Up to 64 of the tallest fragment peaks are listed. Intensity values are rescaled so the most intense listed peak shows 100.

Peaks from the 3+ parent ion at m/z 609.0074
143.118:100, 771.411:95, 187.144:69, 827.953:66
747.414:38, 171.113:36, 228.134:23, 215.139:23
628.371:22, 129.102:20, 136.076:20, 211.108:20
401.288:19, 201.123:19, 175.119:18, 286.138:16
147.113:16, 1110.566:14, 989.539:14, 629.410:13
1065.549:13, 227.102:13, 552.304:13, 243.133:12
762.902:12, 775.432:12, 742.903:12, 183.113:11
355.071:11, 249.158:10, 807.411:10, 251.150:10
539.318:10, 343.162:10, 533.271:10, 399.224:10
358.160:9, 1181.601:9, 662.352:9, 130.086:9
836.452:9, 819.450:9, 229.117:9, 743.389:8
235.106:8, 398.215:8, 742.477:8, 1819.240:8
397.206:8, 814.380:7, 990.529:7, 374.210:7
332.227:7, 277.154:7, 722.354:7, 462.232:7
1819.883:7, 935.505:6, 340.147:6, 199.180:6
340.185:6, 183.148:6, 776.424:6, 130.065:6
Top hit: GIIGNDGRHYILDLLR
Certainty: almost certain
Lower-ranked matches: none in contention
Modified residues: none; Formula: C81H133N25O23; Backbone bonds with an ion: 7 of 15; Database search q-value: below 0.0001; From protein: Clustered mitochondria protein homolog (CLUH, O75153); Protein's organism: Homo sapiens; Residues whose order the peaks leave open: G1-I2, N5-D6, G7-Y10, I11-D13
Ion assignments:
- y1, 175.119
- y3, 401.288
- y6, 742.477
- y10++, 628.371
- y12++, 742.903
- y13++, 771.411
- y14++, 827.953
- y14+++, 552.304
- b2, 171.113
- y13-NH3++, 762.902
- y14-NH3++, 819.450
- b10-H2O++, 533.271
- a2, 143.118
- internal LD-CO, 201.123
- internal LD, 229.117
- internal YI-CO, 249.158
- internal YI, 277.154
- immonium Y, 136.076

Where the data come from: Material from Homo sapiens was analysed. Sample conditions: strain: HEK293; material: cell lysate; extract: GFP-Trap affinity pull-down. enzyme=trypsin. The instrument in this experiment was Q Exactive HF-X; ions were fragmented by HCD.